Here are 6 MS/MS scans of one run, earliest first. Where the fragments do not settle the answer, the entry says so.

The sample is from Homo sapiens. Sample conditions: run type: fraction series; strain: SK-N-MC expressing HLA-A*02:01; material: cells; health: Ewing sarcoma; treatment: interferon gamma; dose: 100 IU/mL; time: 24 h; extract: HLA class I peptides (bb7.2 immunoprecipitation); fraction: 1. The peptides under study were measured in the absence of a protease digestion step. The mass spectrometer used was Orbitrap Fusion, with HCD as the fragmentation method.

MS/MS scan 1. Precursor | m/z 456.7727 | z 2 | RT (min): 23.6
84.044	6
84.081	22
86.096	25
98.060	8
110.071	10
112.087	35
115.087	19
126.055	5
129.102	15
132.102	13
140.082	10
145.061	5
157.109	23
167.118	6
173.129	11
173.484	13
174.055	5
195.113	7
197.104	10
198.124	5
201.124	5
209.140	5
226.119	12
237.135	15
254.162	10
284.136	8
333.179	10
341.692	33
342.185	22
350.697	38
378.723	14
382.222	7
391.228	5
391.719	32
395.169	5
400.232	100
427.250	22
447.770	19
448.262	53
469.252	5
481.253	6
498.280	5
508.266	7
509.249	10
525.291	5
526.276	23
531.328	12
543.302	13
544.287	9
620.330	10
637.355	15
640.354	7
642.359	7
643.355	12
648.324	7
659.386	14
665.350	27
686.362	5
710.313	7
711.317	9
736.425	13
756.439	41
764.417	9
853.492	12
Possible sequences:
#1 RPQSGRVL - 98%
Ions assigned: y1 +L 132.102; y5 531.328; y6 +Q 659.386; y7 +P 756.439; y7^2 378.723; b2 +RP 254.162; b3 +Q 382.222; b4 +S 469.252; b5 +G 526.276; b6^2 +R 341.692; b7^2 +V 391.228; y6-NH3 642.359; b2-NH3 237.135; b5-H2O 508.266; b5-NH3 509.249; b6-NH3 665.350; b6-NH3^2 333.179; b7-NH3 764.417; a5 498.280; prec-H2O^2 447.770; prec-NH3^2 448.262; internal SGRV 400.232; imm Q-NH3 84.044; imm L/I 86.096; imm R-NH3 112.087

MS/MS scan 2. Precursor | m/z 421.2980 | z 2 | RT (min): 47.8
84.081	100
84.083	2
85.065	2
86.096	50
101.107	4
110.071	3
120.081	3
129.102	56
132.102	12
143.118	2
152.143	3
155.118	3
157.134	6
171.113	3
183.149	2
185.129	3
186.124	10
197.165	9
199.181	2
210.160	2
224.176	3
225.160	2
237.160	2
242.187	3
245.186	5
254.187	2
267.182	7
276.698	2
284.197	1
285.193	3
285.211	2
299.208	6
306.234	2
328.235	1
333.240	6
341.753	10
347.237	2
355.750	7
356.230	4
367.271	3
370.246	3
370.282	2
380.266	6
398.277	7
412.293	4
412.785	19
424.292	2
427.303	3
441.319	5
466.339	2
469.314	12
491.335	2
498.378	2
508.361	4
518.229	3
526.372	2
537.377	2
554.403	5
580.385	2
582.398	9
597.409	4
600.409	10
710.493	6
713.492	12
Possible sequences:
#1 KLGKVALI - 95%
Ions assigned: y1 +I 132.102; y2 +L 245.186; y6 600.409; y7 +L 713.492; b2 +KL 242.187; b3 +G 299.208; b4 +K 427.303; b5 +V 526.372; b6 +A 597.409; b7 +L 710.493; b7^2 355.750; b2-H2O 224.176; b2-NH3 225.160; b5-H2O 508.361; b6-NH3 580.385; b7-NH3^2 347.237; a1 101.107; a5 498.378; prec-H2O^2 412.293; prec-NH3^2 412.785; internal VAL 284.197; internal GKV 285.193; internal GKVA 356.230; internal LGKV 398.277; imm K-NH3 84.081; imm L/I 86.096

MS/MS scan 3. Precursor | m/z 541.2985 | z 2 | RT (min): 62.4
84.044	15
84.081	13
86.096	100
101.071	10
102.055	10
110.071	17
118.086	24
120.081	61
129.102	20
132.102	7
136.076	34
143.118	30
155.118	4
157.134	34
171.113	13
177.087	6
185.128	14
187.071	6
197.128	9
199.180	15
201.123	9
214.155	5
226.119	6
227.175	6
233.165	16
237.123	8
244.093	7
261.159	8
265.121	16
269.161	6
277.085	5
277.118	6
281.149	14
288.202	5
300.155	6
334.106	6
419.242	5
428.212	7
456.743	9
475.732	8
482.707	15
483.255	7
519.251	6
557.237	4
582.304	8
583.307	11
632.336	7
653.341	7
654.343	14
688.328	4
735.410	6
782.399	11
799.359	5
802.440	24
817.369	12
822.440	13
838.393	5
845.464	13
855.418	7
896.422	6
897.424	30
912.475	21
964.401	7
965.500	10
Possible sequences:
#1 LLQESLEHI - 25%
Ions assigned: y1 +I 132.102; y2 +H 269.161; y7 855.418; y7^2 428.212; b2 +LL 227.175; y7-NH3 838.393; a2 199.180; imm E-H2O 84.044; imm L/I 86.096; imm Q 101.071; imm E 102.055; imm H 110.071
Further peaks fit a co-eluting peptide: ALDQAYMRI, 2+, precursor 540.78. Ions: b2 185.128; y2 288.202; b3 300.155; y3 419.242; y4 582.304; y5 653.341

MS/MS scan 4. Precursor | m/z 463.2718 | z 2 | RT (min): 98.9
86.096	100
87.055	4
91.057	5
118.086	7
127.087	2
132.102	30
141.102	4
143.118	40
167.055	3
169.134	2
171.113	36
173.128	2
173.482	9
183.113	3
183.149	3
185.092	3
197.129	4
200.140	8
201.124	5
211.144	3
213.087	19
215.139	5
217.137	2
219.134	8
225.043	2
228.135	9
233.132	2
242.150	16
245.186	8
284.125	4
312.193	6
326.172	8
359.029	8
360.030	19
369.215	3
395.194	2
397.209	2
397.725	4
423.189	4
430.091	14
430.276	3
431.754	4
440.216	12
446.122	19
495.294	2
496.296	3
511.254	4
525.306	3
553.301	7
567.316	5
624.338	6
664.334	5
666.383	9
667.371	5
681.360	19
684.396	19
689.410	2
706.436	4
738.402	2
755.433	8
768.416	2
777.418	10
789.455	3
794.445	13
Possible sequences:
#1 GLAPDLNLL - 85%
Ions assigned: y1 +L 132.102; y2 +L 245.186; y6 684.396; y7 +A 755.433; b2 +GL 171.113; b3 +A 242.150; b6 +PDL 567.316; b7 +N 681.360; b8 +L 794.445; y6-H2O 666.383; y6-NH3 667.371; y7-NH3 738.402; b7-NH3 664.334; b8-NH3 777.418; a2 143.118; internal PD-CO 185.092; internal LN-CO 200.140; internal PD 213.087; internal LN 228.135; internal APD 284.125; internal PDL 326.172; internal LAPD 397.209; internal PDLN 440.216; internal PDLNL 553.301; imm L/I 86.096; imm N 87.055

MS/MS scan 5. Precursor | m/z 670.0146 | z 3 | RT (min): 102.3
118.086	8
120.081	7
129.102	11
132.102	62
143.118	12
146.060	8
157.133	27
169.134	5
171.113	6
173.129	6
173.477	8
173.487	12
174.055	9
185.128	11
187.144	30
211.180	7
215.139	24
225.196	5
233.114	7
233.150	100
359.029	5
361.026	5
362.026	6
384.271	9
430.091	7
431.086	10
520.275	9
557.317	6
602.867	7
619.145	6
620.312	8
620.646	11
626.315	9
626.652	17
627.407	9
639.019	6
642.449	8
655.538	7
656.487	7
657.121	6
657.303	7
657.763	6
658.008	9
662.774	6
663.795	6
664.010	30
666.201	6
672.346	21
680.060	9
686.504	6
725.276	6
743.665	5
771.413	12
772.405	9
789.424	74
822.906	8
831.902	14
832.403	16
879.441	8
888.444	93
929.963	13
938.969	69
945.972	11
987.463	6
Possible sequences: no reliable match

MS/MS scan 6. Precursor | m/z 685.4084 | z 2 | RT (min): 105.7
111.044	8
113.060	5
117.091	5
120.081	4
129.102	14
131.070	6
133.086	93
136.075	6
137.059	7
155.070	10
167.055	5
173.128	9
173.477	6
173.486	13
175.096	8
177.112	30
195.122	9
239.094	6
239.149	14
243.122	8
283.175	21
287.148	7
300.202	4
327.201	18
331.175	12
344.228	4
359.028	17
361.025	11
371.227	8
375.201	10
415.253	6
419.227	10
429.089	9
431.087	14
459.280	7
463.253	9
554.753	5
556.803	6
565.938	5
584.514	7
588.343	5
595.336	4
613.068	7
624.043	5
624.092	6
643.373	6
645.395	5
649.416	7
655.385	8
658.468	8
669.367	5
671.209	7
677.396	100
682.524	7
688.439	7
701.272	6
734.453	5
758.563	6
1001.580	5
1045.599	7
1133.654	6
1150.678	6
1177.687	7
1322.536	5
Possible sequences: no peptide assigned